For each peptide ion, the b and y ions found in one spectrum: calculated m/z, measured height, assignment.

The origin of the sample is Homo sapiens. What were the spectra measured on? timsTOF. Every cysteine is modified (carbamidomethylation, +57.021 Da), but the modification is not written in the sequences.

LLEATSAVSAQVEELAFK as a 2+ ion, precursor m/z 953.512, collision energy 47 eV
(294.181, 999) (y2) / (356.218, 818) (b3) / (365.218, 228) (y3) / (427.255, 628) (b4) / (478.302, 809) (y4)
(528.303, 590) (b5) / (607.345, 238) (y5) / (615.335, 828) (b6) / (686.372, 228) (b7) / (736.388, 523) (y6)
(785.440, 628) (b8) / (835.456, 685) (y7) / (963.515, 695) (y8) / (1034.552, 133) (y9) / (1121.584, 875) (y10)
(1220.652, 276) (y11) / (1291.689, 495) (y12) / (1378.721, 228) (y13)

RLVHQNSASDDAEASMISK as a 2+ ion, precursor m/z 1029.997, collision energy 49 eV
(369.261, 849) (b3) / (478.269, 737) (y4) / (565.301, 687) (y5) / (636.339, 999) (y6) / (765.381, 624) (y7)
(906.490, 937) (b8) / (1294.613, 812) (b12)

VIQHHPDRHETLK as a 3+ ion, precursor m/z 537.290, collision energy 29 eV
(341.218, 268) (b3) / (361.245, 294) (y3) / (478.277, 510) (b4) / (492.262, 999) (b8++) / (498.267, 380) (y8++)
(566.797, 277) (y9++) / (615.336, 528) (b5) / (625.313, 528) (b10++) / (635.326, 428) (y10++) / (675.837, 424) (b11++)
(699.355, 631) (y11++) / (732.379, 549) (b12++) / (783.447, 156) (y6) / (827.416, 199) (b7) / (898.474, 186) (y7)
(995.527, 121) (y8)

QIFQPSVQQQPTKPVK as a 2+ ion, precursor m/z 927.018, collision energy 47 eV
(343.234, 845) (y3) / (389.218, 854) (b3) / (471.329, 589) (y4) / (517.277, 529) (b4) / (614.330, 811) (b5)
(669.429, 444) (y6) / (701.362, 563) (b6) / (797.488, 316) (y7) / (925.547, 222) (y8) / (928.489, 897) (b8)
(1053.605, 999) (y9) / (1152.674, 734) (y10) / (1336.758, 709) (y12)

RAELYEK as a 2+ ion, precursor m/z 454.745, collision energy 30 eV
(357.188, 758) (b3) / (439.219, 191) (y3) / (470.272, 999) (b4) / (633.336, 358) (b5) / (681.345, 133) (y5)
(752.383, 136) (y6) / (762.378, 463) (b6)

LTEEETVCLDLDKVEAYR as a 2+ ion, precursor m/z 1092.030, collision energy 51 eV
(409.219, 867) (y3) / (538.262, 955) (y4) / (637.330, 147) (y5) / (703.314, 999) (b6) / (993.536, 353) (y8)
(1381.678, 793) (y11)

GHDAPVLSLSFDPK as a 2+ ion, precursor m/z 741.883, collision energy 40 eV
(244.166, 500) (y2) / (310.115, 999) (b3) / (359.193, 161) (y3) / (381.152, 932) (b4) / (478.204, 366) (b5)
(506.261, 311) (y4) / (577.273, 294) (b6) / (593.293, 411) (y5) / (690.357, 627) (b7) / (706.377, 294) (y6)
(777.389, 305) (b8) / (793.409, 522) (y7) / (906.493, 372) (y8) / (977.505, 233) (b10) / (1005.562, 50) (y9)
(1102.614, 250) (y10) / (1173.651, 289) (y11) / (1239.600, 266) (b12) / (1288.678, 328) (y12)

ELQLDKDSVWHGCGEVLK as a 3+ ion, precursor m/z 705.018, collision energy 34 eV
(260.197, 553) (y2) / (353.184, 497) (y6++) / (371.193, 215) (b3) / (545.329, 356) (y5) / (636.314, 361) (y11++)
(676.336, 350) (b11++) / (705.360, 367) (y6) / (762.381, 508) (y7) / (877.894, 999) (b15++) / (899.440, 542) (y8)
(929.457, 378) (b8) / (1028.526, 333) (b9) / (1085.520, 51) (y9) / (1271.620, 457) (y11)

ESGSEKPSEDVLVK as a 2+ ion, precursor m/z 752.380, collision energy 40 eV
(458.334, 538) (y4) / (573.361, 86) (y5) / (618.273, 567) (b6) / (886.488, 999) (y8) / (1046.427, 384) (b10)
(1143.626, 288) (y10) / (1145.496, 298) (b11)

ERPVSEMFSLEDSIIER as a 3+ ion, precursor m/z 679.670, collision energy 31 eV
(286.151, 999) (b2) / (304.162, 347) (y2) / (349.677, 510) (b6++) / (383.204, 435) (b3) / (417.246, 401) (y3)
(482.272, 299) (b4) / (530.330, 455) (y4) / (604.812, 408) (y10++) / (617.362, 619) (y5) / (653.311, 727) (b11++)
(670.332, 605) (y11++) / (698.347, 408) (b6) / (710.824, 836) (b12++) / (732.389, 700) (y6) / (829.387, 353) (b7)
(861.431, 584) (y7) / (954.480, 279) (y16++) / (974.515, 584) (y8) / (976.456, 544) (b8) / (1061.547, 245) (y9)
(1063.488, 150) (b9) / (1176.572, 353) (b10) / (1208.616, 197) (y10)

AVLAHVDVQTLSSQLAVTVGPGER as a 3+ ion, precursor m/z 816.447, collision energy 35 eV
(355.234, 175) (b4) / (443.243, 327) (y9++) / (458.236, 257) (y4) / (515.257, 321) (y5) / (607.330, 491) (y12++)
(617.843, 409) (b12++) / (715.373, 70) (y7) / (814.442, 222) (y8) / (817.449, 999) (b16++) / (885.479, 783) (y9)
(1147.647, 672) (b11) / (1300.686, 251) (y13)